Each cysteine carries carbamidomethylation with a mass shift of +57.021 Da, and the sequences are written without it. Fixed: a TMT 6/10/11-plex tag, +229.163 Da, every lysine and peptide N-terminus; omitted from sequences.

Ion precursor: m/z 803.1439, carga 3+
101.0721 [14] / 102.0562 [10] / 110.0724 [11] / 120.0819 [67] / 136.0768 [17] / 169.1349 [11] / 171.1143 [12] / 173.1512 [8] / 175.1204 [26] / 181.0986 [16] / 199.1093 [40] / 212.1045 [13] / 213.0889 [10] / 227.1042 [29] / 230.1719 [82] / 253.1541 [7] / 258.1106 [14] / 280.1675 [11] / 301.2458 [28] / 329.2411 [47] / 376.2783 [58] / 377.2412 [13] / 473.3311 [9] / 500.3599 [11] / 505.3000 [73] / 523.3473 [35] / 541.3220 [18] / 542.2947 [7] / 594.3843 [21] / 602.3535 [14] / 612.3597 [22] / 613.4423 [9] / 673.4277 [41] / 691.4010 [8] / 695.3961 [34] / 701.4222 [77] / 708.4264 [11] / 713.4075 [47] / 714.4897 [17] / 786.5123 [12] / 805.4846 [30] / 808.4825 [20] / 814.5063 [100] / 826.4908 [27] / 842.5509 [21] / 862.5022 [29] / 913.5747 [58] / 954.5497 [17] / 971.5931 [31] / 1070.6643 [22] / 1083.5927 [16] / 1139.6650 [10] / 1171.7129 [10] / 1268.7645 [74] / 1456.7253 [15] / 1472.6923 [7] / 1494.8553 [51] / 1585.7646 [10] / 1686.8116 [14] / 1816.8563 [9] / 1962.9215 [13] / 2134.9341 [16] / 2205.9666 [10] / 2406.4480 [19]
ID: FQPVLVPEPTVEQTIVILR
Probability: 99%
Formula: C110[13C]4H188N25[15N]O30; Calculated monoisotopic mass: 2406.4089 Da; Matched intensity: 58%; Protein match: ATP-dependent Clp protease ATP-binding subunit (clpC2, Q0K1F3); Residues: 421-439; Protein's organism: Cupriavidus necator; Precursor neutral mass: 2406.410 Da; Residues the ladder does not order: P7-E8, V16-L18
Fragment annotation: Q immonium (101.0721), E immonium (102.0562), F immonium (120.0819), internal PT-CO (171.1143), y(1) (175.1204), internal PT-H2O (181.0986), internal PT (199.1093), internal PE (227.1042), whole tag (230.1719), internal EQ (258.1106), b(1) (377.2412), y(4) (500.3599), b(2) (505.3000), b(3) (602.3535), y(5) (613.4423), a(4) (673.4277), b(4) (701.4222), y(6) (714.4897), a(5) (786.5123), b(5) (814.5063), y(7) (842.5509), b(6) (913.5747), y(8) (971.5931), y(9) (1070.6643), b(8) (1139.6650), y(10) (1171.7129), y(11) (1268.7645), y(13) (1494.8553)

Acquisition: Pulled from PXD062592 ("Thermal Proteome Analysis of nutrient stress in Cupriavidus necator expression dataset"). Species of origin: Cupriavidus necator H16. Experimental condition: strain: H16; material: cells. The proteins were cleaved with trypsin. Instrument of acquisition: Q Exactive. Note that fragments of known charge are reported as if singly charged.